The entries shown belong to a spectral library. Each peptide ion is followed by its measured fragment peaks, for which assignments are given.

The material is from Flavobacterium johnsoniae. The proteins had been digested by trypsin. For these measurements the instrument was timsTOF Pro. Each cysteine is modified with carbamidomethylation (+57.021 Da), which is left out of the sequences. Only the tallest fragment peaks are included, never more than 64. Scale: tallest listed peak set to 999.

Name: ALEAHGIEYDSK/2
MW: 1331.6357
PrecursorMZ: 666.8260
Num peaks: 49
216.131 37 y2-H2O
234.147 17 y2
272.169 24
338.143 23
340.184 28
342.129 25
357.218 18
358.170 25
494.268 35
495.617 11
508.250 17
509.257 22
510.244 58 y9 2+
512.238 48 y4
565.754 66 y10-H2O 2+
574.297 25
574.768 78 y10 2+
594.786 33
621.337 13
631.295 12 y11 2+
638.093 15
641.269 17 y5
657.827 29 precursor-H2O 2+
658.839 25
668.832 31
697.298 13
715.301 31
747.365 30
754.371 41 y6
760.361 15
793.371 44 y7-H2O
793.395 14
811.395 15 y7
812.382 90
852.424 19
898.372 20
912.404 28
916.383 26
948.441 39 y8
950.455 12
1001.463 19 y9-H2O
1028.467 14
1029.483 14
1099.495 13 b10
1100.509 46
1149.524 20
1150.530 25
1203.568 21
1332.641 999 precursor
Confidence: confident, 99%